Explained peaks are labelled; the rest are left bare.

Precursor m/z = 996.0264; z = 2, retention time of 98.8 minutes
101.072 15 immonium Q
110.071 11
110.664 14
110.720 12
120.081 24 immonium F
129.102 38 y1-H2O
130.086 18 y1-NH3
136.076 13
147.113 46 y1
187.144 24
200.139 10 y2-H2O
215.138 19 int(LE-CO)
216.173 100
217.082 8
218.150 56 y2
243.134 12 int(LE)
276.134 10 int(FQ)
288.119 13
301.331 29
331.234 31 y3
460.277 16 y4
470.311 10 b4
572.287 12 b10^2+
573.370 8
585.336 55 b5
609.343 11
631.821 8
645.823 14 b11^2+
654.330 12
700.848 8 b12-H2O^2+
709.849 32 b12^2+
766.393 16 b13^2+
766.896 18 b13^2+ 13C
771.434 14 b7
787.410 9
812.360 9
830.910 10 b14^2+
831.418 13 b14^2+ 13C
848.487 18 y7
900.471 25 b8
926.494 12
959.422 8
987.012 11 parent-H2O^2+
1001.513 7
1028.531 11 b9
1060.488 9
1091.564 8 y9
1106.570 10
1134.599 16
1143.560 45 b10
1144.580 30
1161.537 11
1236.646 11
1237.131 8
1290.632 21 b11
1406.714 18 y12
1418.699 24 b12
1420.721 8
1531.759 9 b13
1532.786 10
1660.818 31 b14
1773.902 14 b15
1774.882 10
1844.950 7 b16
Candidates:
* SRLLDSVEQDFQLEIAK	almost certain, 99%
Modifications: none
Elemental formula: C87H143N23O30
Calculated mass: 1990.0371 Da
Precursor error: +0.6 ppm
Cleavages seen: 12 of 16
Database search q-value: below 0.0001
Species: Mus musculus

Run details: Species of origin: Mus musculus. Recorded for this sample: strain: C57BL/10J; extract: SDS lysate, MED FASP LysC and trypsin digest. The proteins were cleaved with trypsin. These are HCD spectra acquired on Q Exactive HF.